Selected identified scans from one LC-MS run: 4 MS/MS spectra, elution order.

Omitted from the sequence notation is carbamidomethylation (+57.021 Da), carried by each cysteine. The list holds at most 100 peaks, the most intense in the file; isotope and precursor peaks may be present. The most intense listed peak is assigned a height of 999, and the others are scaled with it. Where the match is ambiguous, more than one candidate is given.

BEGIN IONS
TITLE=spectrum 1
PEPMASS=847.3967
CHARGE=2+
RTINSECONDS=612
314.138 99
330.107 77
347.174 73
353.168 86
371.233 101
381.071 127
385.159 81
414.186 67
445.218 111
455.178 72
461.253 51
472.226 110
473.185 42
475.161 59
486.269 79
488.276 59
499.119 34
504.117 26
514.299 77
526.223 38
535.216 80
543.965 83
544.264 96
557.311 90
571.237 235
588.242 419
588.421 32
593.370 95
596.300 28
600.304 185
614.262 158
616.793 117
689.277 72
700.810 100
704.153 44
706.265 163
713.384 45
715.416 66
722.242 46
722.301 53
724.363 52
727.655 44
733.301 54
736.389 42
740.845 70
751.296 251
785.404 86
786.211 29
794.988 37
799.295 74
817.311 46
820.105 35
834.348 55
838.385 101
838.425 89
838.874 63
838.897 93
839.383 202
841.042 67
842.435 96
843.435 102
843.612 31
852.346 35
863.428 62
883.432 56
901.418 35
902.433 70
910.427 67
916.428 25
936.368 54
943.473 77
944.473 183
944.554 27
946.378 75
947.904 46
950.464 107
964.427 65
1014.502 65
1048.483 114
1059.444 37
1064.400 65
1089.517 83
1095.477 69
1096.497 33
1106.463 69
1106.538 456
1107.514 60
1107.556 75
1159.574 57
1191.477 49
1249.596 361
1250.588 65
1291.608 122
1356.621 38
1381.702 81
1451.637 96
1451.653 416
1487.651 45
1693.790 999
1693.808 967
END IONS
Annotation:
ion	m/z
y_3+	371.233
y_4+	486.269
y_5+	600.304
y_6+	713.384
y_7+	842.435
y_8+	943.473
y_9+	1106.538
y_11+	1291.608
y_12+	1451.653
b_5+	588.242
b_6+	751.296
b_7+	852.346
y_9-NH3+	1089.517
y_10-H2O+	1159.574
b_3-H2O+	385.159
b_6-H2O+	733.301
b_7-H2O+	834.348
b_10-NH3+	1191.477
precursor-H2O++	838.385
precursor-NH3++	838.874
y_7+ iso1	843.435
First choice: EICNAYTELNDPVR, probability 0.99
Modifications: only the fixed ones
Molecular formula: C71H112N20O26S
Measured neutral mass: 1692.779 Da

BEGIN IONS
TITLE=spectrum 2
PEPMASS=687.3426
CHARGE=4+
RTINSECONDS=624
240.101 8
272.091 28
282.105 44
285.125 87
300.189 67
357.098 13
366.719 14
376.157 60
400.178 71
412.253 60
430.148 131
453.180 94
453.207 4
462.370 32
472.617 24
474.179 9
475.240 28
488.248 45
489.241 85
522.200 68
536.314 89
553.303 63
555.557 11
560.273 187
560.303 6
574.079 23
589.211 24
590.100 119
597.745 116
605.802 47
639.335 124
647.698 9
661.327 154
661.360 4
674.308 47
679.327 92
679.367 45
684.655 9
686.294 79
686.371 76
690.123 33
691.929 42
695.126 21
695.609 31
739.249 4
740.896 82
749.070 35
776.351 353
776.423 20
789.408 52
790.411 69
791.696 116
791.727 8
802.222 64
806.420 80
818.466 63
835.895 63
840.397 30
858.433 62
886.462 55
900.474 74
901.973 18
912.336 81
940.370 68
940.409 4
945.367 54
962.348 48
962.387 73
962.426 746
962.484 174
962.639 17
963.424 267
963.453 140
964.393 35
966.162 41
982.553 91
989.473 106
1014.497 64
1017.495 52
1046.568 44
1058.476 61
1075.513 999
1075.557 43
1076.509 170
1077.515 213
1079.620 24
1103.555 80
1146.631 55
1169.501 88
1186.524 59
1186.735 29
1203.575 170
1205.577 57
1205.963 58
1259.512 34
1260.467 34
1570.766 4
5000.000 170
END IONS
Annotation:
ion	m/z
y_4+	489.241
y_5+	560.273
y_6+	661.327
y_7+	776.351
y_8+	962.426
y_9+	1075.513
y_10+	1203.575
y_9-NH3+	1058.476
y_8+ iso1	963.424
y_9+ iso1	1076.509
y_9+ iso2	1077.515
First choice: M(+15.99)VCSTGWRPLLLLQIWDTAGQER, probability 0.90
Modifications: oxidation on M1
Molecular formula: C121H192N34O35S2
Measured neutral mass: 2745.341 Da

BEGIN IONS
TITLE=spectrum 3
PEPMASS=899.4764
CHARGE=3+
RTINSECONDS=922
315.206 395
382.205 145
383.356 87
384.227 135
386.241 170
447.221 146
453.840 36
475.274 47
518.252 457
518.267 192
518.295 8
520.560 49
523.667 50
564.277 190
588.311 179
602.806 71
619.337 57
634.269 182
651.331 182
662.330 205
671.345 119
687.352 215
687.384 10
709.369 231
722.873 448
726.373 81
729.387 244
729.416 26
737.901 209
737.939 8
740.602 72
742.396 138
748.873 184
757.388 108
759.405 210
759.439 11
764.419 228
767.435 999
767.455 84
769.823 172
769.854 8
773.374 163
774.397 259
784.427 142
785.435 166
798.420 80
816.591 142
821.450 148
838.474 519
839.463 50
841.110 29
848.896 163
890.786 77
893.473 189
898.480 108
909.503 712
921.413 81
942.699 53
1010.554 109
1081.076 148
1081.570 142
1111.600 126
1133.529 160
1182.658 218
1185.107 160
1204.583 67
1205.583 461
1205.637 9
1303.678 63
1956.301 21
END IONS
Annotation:
ion	m/z
y_3+	315.206
y_4+	386.241
y_9+	767.435
y_9++	384.227
y_10+	838.474
y_11+	909.503
y_12+	1010.554
y_13+	1111.600
y_14+	1182.658
b_5+	518.267
b_8+	773.374
b_13+	1204.583
y_10-NH3+	821.450
y_18-H2O++	737.901
y_26-H2O++	1081.076
precursor-H2O+++	893.473
int(PAAAA)	382.205
int(FLAD)	447.221
y_26-H2O++ iso1	1081.570
First choice: AFLADPSAFAAAAPAAAATTAAPAAAAAPAK, probability 0.90
Modifications: none
Molecular formula: C122H190N32O37
Measured neutral mass: 2695.407 Da

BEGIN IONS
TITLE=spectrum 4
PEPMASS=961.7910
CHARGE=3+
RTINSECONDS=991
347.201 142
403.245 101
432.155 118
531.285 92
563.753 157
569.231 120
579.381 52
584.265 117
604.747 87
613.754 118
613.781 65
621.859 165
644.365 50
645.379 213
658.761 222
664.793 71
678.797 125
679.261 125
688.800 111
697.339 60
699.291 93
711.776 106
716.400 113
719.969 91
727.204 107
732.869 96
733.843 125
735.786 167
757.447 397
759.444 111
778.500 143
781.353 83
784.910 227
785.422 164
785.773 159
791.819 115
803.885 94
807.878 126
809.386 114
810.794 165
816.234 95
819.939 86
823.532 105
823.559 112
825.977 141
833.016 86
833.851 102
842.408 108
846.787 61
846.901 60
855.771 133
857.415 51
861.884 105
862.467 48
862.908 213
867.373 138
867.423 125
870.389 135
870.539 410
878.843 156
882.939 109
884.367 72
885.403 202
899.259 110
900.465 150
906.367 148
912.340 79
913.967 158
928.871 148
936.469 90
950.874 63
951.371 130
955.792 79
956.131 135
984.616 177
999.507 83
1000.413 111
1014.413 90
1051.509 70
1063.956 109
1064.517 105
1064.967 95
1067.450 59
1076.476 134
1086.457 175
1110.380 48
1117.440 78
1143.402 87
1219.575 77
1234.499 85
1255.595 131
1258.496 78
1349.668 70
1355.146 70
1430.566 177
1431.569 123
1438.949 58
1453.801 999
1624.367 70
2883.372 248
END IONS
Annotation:
ion	m/z
y_4+	531.285
y_5+	644.365
y_6+	757.447
y_7+	870.539
y_13+	1453.801
y_15++	819.939
y_18++	999.507
b_4+	432.155
b_9+	1014.413
b_13+	1430.566
b_10-H2O+	1067.450
precursor-H2O+++	955.792
int(PDNGSI)	584.265
precursor-H2O+++ iso1	956.131
b_13+ iso1	1431.569
First choice: DCVGPEVEQACANPDNGSIILLENLR, probability 0.90
Modifications: only the fixed ones
Molecular formula: C119H195N35O44S2
Measured neutral mass: 2882.351 Da

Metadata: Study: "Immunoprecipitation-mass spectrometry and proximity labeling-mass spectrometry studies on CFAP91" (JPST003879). The sample was obtained from Mus musculus. The study asks which proteins interact with or lie close to the radial spoke 3 protein CFAP91 in mouse testis and sperm. Testis lysates from wild-type mice and from Cfap91 knockout mice rescued with a CFAP91-BioID2-3xFLAG transgene were immunoprecipitated with anti-FLAG. Sperm from the same genotypes were biotin-labelled and streptavidin pull-downs were analysed by LC-MS/MS. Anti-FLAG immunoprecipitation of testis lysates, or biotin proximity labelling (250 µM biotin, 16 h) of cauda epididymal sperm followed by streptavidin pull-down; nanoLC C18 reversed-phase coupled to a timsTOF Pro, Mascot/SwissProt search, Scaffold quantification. Conditions of this sample: method: nanoLC-MS/MS, timsTOF Pro. For digestion, trypsin was used.